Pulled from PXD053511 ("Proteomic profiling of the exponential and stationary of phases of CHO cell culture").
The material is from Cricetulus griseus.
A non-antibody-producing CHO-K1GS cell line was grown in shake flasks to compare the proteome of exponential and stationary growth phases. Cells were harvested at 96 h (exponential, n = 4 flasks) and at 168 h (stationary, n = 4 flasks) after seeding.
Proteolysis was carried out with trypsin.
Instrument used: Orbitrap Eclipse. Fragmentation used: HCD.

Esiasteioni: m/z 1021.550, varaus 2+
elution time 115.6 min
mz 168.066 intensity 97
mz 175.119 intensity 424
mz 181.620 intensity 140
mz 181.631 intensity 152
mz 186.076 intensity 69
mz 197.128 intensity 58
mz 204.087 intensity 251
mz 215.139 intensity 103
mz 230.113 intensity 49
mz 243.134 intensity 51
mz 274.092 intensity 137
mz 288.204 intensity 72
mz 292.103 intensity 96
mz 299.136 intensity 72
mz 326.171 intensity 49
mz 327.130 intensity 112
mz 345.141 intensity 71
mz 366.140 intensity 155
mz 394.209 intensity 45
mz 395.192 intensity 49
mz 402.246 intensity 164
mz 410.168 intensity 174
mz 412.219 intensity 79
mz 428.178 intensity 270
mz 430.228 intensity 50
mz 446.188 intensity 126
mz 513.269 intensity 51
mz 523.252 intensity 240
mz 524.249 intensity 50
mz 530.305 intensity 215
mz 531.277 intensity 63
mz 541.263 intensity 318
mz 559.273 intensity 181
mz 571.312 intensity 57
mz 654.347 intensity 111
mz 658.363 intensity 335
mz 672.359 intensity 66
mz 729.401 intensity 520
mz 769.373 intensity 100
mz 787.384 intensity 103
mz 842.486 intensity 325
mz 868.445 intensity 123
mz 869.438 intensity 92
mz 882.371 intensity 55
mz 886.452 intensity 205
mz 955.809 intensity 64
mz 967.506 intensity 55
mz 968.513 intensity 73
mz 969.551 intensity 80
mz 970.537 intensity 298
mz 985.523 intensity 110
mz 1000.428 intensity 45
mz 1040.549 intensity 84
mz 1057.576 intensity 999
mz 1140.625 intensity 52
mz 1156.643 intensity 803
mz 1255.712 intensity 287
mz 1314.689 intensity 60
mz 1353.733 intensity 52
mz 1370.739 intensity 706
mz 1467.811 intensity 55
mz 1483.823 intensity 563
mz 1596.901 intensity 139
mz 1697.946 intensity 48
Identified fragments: y1 +R at 175.119, y2 +L at 288.204, y3 +N at 402.246, y4 +Q at 530.305, y5 +Q at 658.363, y6 +A at 729.401, y7 +L at 842.486, y8 +Q at 970.537, y9 +S at 1057.576, y10 +V at 1156.643, y11 +V at 1255.712, y12 +D at 1370.739, y13 +L at 1483.823, y14 +L at 1596.901, y15 +T at 1697.946, b3 +ESQ at 345.141, b4 +T at 446.188, b5 +L at 559.273, b6 +L at 672.359, b7 +D at 787.384, b8 +V at 886.452, b9 +V at 985.523, y9-NH3 at 1040.549, b3-H2O at 327.130, b4-H2O at 428.178, b5-H2O at 541.263, b6-H2O at 654.347, b7-H2O at 769.373, b8-H2O at 868.445, b9-H2O at 967.506, a5 at 531.277, internal TL-H2O at 197.128, internal TL at 215.139, internal QT at 230.113, internal SQTL at 430.228
Leading candidate: ESQTLLDVVSQLAQQNLR - confident
Modified residues: none
Theoretical neutral mass: 2041.0804 Da
Share of listed intensity explained: 76%
Backbone bonds with an ion: 15 of 17
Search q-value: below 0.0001
Residues the ladder does not order: E1-Q3